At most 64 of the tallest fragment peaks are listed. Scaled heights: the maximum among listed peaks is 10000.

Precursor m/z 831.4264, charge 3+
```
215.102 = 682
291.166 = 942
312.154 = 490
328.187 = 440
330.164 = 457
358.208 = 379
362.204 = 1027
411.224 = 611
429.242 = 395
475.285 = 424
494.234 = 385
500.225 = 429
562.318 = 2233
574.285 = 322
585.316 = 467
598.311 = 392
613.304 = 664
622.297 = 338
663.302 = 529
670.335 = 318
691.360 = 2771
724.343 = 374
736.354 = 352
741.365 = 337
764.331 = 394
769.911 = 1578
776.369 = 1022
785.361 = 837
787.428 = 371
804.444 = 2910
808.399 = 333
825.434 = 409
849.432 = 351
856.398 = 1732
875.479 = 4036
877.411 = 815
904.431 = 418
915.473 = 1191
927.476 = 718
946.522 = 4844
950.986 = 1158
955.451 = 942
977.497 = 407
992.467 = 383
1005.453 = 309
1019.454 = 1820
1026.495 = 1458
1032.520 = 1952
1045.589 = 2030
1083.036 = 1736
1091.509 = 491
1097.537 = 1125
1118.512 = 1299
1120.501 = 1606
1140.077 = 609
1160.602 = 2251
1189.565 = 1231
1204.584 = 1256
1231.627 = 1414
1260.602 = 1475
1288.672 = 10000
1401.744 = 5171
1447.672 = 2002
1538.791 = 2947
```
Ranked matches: {"VDLTYAYQHLGADVAALESLASGK": "99%"}
Mods: none | Molecular formula: C111H174N28O37 | Monoisotopic mass: 2491.2595 Da | Error: -0.8 ppm | Backbone bonds with an ion: 18 of 23 | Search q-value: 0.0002 | Measured neutral mass: 2491.257 Da
Annotation: 215.102 is b2 | 291.166 is y3 | 312.154 is internal DLT-H2O | 328.187 is b3 | 330.164 is internal DLT | 362.204 is y4 | 411.224 is b4-H2O | 475.285 is y5 | 500.225 is internal AYQH | 562.318 is y6 | 574.285 is b5-H2O | 622.297 is b11-H2O²⁺ | 691.360 is y7 | 724.343 is b13²⁺ | 769.911 is y16²⁺ | 787.428 is y8-NH3 | 804.444 is y8 | 808.399 is b7-H2O | 825.434 is parent-H2O³⁺ | 875.479 is y9 | 915.473 is y18²⁺ | 946.522 is y10 | 950.986 is y19²⁺ | 1032.520 is y20²⁺ | 1045.589 is y11 | 1083.036 is y21²⁺ | 1091.509 is b9 | 1160.602 is y12 | 1204.584 is b10 | 1288.672 is y14 | 1401.744 is y15 | 1447.672 is b13 | 1538.791 is y16

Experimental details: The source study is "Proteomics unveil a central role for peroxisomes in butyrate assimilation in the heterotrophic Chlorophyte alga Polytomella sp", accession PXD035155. The sample analysed here came from Polytomella sp. SAG 198.80. Experimental condition: strain: SAG 198.80; material: cells; medium: HBP medium with butyrate (1 gC/L); time: exponential growth phase. Cleavage enzyme: trypsin. Analysis was carried out on Q Exactive HF.